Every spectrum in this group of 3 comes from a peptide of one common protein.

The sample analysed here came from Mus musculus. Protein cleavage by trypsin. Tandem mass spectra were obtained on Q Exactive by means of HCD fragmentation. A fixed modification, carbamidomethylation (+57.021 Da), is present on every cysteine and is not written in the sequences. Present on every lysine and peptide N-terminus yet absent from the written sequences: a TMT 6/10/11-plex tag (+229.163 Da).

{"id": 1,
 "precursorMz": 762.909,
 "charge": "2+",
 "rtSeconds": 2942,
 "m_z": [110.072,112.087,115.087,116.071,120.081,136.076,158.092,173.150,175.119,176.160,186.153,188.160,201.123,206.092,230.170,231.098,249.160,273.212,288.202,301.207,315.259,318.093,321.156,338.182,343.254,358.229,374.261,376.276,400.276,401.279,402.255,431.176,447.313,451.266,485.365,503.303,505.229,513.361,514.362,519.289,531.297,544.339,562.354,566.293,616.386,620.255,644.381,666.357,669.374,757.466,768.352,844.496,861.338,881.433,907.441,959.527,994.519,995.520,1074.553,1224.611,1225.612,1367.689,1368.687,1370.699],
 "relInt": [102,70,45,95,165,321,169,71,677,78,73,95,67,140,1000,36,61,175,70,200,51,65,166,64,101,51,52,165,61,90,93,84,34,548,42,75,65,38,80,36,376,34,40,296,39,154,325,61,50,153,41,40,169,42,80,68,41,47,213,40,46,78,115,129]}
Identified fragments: {"175.119": "y(1) +R", "338.182": "y(2) +Y", "451.266": "y(3) +I", "566.293": "y(4) +N[Deamidated]", "768.352": "y(6) +SD", "881.433": "y(7) +L", "994.519": "y(8) +I", "1224.611": "y(10) +TE", "301.207": "b(1) +A", "402.255": "b(2) +T", "531.297": "b(3) +E", "644.381": "b(4) +I", "757.466": "b(5) +L", "844.496": "b(6) +S", "959.527": "b(7) +D", "1074.553": "b(8) +N[Deamidated]", "158.092": "y(1)-NH3", "321.156": "y(2)-NH3", "273.212": "a(1)", "374.261": "a(2)", "503.303": "a(3)", "616.386": "a(4)", "201.123": "internal-LS", "231.098": "internal-TE", "318.093": "internal-SDN[Deamidated]", "431.176": "internal-LSDN[Deamidated]", "112.087": "imm. R-NH3", "136.076": "imm. Y", "230.170": "cleaved tag", "995.520": "y(8) isotope", "1225.612": "y(10) isotope"}
First choice: ATEILSDN[Deamidated]IYR
Conf.: near certain

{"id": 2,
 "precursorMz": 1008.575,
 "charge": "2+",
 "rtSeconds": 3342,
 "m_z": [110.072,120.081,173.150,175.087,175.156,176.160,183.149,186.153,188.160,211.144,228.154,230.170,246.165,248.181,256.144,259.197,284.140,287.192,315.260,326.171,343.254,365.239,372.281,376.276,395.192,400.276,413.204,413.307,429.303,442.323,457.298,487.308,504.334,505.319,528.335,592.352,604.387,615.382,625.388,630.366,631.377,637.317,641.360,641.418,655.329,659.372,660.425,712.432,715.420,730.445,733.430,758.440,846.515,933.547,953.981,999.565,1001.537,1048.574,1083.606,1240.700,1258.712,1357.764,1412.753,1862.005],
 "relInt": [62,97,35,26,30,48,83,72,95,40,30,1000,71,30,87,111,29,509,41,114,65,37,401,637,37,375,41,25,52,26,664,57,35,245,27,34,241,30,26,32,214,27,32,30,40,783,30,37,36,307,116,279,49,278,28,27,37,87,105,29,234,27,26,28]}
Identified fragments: {"376.276": "y(1) +K", "505.319": "y(2) +E", "604.387": "y(3) +V", "733.430": "y(4) +E", "846.515": "y(5) +L", "933.547": "y(6) +S", "1048.574": "y(7) +D", "1258.712": "y(9) +PI", "287.192": "b(1) +G", "400.276": "b(2) +I", "457.298": "b(3) +G", "659.372": "b(4) +W[Oxidation]", "758.440": "b(5) +V", "1083.606": "b(8) +PID", "1412.753": "b(11) +SLE", "487.308": "y(2)-H2O", "715.420": "y(4)-H2O", "1240.700": "y(9)-H2O", "641.360": "b(4)-H2O", "259.197": "a(1)", "372.281": "a(2)", "429.303": "a(3)", "631.377": "a(4)", "730.445": "a(5)", "999.565": "parent-H2O++", "183.149": "internal-PI-CO", "211.144": "internal-PI", "326.171": "internal-PID", "413.204": "internal-PIDS", "655.329": "internal-PIDSLE", "230.170": "cleaved tag"}
First choice: GIGW[Oxidation]VPIDSLEVEK
Conf.: very likely

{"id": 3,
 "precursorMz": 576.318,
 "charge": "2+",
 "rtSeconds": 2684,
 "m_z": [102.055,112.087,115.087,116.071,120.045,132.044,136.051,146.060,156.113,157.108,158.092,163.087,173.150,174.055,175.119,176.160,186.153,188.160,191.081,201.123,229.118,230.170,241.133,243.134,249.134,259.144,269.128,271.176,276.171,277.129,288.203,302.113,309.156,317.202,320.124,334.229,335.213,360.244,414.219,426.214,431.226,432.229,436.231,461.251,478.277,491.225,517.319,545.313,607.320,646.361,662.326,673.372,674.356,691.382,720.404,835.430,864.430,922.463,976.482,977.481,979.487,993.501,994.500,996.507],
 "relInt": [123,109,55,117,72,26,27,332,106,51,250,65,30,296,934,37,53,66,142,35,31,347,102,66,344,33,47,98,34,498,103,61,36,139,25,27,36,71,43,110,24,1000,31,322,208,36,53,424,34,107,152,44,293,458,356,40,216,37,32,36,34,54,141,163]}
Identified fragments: {"175.119": "y(1) +R", "288.203": "y(2) +L", "478.277": "y(3) +W[Trp->Kynurenin]", "607.320": "y(4) +E", "720.404": "y(5) +L", "835.430": "y(6) +D", "317.202": "b(1) +S", "432.229": "b(2) +D", "545.313": "b(3) +L", "674.356": "b(4) +E", "864.430": "b(5) +W[Trp->Kynurenin]", "157.108": "y(1)-H2O", "158.092": "y(1)-NH3", "271.176": "y(2)-NH3", "461.251": "y(3)-NH3", "414.219": "b(2)-H2O", "517.319": "a(3)", "646.361": "a(4)", "201.123": "internal-DL-CO", "229.118": "internal-DL", "243.134": "internal-LE", "302.113": "internal-EW[Trp->Kynurenin]-H2O", "320.124": "internal-EW[Trp->Kynurenin]", "102.055": "imm. E", "112.087": "imm. R-NH3", "230.170": "cleaved tag"}
First choice: SDLEW[Trp->Kynurenin]LR
Conf.: very likely

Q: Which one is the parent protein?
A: Nebulin (Neb, A0A571BF58).